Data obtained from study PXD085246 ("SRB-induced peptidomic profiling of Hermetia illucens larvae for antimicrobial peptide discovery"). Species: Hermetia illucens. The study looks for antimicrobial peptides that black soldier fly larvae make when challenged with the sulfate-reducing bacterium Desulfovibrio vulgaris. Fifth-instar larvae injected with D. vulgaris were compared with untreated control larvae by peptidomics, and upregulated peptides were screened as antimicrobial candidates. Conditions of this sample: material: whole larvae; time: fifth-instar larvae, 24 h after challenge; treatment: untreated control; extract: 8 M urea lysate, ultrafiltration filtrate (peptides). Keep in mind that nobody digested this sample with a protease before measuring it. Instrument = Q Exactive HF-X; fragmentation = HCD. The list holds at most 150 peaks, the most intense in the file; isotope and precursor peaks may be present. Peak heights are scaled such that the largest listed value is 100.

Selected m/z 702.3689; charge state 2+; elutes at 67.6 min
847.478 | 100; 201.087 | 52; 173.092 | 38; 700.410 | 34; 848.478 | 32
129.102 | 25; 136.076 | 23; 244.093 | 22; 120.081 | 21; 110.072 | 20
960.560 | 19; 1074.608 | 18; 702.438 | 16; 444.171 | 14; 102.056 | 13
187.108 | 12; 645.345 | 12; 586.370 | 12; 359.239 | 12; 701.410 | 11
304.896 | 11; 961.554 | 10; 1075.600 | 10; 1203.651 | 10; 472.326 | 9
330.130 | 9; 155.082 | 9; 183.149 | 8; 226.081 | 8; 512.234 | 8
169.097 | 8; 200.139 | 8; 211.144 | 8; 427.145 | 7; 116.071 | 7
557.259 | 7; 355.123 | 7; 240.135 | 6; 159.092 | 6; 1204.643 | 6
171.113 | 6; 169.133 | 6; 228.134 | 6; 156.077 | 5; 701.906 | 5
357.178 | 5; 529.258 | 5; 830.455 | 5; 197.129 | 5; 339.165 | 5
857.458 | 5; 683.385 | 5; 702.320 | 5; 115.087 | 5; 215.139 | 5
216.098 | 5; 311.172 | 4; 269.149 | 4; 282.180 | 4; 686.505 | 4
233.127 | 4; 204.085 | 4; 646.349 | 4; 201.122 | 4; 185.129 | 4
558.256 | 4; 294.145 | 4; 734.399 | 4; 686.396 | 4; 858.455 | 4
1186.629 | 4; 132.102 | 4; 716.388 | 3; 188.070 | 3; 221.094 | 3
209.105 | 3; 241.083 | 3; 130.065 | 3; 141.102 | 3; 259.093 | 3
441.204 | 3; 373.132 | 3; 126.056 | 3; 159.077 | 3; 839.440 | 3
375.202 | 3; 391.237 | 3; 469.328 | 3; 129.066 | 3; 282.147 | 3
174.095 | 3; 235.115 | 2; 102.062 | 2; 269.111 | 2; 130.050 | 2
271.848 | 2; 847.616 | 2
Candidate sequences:
1. AEENIFNNLRAL, probability 0.99
Modified residues: none; Chemical formula: C61H98N18O20; Monoisotopic mass: 1402.7205 Da; Mass error: +2.0 ppm; Backbone bonds with an ion: 9 of 11; Observed mass: 1402.723 Da; Order not fixed by the main ion series: A1-E2, R10-A11
Fragment assignments:
102.056,immonium E
120.081,immonium F
132.102,y1
173.092,a2
174.095,a2 M+1
185.129,y2-H2O
200.139,internal NI-CO
201.087,b2
216.098,internal EN-CO
226.081,internal EN-H2O
228.134,internal NI
241.083,internal EE-H2O
244.093,internal EN
259.093,internal EE
330.130,b3
339.165,internal ENI-H2O
357.178,internal ENI
359.239,y3
375.202,internal NIF
427.145,b4-NH3
444.171,b4
472.326,y4
557.259,b5
586.370,y5
683.385,y6-NH3
700.410,y6
701.410,y6 M+1
830.455,y7-NH3
847.478,y7
848.478,y7 M+1
960.560,y8
1074.608,y9
1186.629,y10-NH3
1203.651,y10